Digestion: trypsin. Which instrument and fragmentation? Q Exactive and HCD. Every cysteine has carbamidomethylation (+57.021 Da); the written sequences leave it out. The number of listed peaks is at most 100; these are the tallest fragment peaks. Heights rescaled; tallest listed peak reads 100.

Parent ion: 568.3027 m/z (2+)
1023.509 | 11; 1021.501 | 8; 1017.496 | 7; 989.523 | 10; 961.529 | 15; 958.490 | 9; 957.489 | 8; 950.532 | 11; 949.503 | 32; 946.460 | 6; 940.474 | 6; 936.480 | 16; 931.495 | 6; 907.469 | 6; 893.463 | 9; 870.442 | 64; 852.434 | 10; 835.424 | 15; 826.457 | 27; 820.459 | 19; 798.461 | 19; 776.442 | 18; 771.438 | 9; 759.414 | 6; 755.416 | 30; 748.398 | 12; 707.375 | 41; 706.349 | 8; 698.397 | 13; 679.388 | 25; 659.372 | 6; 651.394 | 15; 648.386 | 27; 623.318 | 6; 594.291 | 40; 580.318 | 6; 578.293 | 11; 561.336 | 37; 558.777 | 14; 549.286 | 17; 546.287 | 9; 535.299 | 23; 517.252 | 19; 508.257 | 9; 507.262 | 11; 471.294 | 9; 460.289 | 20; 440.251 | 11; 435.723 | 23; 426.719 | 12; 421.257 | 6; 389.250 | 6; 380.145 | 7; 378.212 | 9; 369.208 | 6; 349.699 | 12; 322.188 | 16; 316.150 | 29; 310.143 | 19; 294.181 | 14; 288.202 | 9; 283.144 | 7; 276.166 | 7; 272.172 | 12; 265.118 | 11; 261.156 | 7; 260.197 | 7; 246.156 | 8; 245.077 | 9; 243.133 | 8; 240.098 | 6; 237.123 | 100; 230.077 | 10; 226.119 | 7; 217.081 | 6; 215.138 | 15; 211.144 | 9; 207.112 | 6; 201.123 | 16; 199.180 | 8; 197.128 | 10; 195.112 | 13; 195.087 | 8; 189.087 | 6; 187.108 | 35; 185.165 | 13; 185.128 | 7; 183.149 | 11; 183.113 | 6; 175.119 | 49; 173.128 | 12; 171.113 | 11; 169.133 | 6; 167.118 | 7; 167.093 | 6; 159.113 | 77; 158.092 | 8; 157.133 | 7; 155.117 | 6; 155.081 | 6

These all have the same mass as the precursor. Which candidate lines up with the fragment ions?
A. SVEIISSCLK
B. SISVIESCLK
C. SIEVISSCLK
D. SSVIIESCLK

Final answer: A, SVEIISSCLK. Matched ions (b and y): 8 for A, 3 for B, 5 for C and 3 for D.

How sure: 0.99
Labelled peaks: 159.113 a2, 707.375 y6, 594.291 y5, 187.108 b2, 949.503 y8, 316.150 b3, 820.459 y7, 507.262 y4, 260.197 y2, 931.495 y8-H2O
Probably mixed in: GGDEQLNVFR/2 at m/z 567.78, with 175.119 y1, 230.077 b3, 322.188 y2, 421.257 y3, 535.299 y4, 648.386 y5, 776.442 y6